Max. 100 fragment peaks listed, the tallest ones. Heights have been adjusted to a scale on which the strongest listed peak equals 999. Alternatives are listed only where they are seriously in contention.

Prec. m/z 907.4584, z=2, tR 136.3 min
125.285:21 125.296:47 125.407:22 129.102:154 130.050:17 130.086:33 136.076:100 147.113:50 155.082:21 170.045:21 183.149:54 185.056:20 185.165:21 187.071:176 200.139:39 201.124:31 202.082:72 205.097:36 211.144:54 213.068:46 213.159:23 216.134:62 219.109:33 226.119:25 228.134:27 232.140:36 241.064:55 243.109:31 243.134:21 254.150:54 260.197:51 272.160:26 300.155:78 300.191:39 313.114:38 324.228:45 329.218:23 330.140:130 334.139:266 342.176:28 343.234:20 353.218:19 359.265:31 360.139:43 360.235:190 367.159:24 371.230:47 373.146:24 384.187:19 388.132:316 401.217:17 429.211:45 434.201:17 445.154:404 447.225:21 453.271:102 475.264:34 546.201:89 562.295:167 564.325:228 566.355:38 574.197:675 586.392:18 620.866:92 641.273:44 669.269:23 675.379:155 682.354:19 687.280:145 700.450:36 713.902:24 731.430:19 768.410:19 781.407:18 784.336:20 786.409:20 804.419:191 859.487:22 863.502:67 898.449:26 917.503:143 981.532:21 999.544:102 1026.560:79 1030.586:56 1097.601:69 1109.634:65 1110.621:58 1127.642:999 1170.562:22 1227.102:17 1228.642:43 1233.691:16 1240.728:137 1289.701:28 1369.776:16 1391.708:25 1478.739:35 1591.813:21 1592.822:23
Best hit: C(+39.99)PFGELPLLEISDGRK
How sure: 75%
Competing matches: none in contention
Matched peaks: 129.102 y(1)-H2O, 130.086 y(1)-NH3, 147.113 y(1), 183.149 int LP-CO, 187.071 int GE, 201.124 int IS, 205.097 int FG, 211.144 int LP, 213.068 a(2), 241.064 b(2), 243.134 int EL, 300.155 int GEL, 324.228 int LPL, 334.139 int FGE, 360.139 a(3), 360.235 y(3), 388.132 b(3), 445.154 b(4), 447.225 int FGEL, 453.271 int ELPL, 475.264 y(4), 546.201 a(5), 562.295 y(5), 564.325 y(10)²⁺, 566.355 int PLLEI, 574.197 b(5), 620.866 y(11)²⁺, 669.269 b(6)-H2O, 675.379 y(6), 687.280 b(6), 713.902 y(13)²⁺, 784.336 b(7), 786.409 y(7)-H2O, 804.419 y(7), 898.449 prec-H2O²⁺, 917.503 y(8), 1030.586 y(9), 1109.634 y(10)-H2O, 1110.621 y(10)-NH3, 1127.642 y(10), 1240.728 y(11), 1369.776 y(12)

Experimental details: Derived from Nematostella vectensis. Cleavage enzyme: trypsin. Instrument and fragmentation method: Q Exactive, HCD.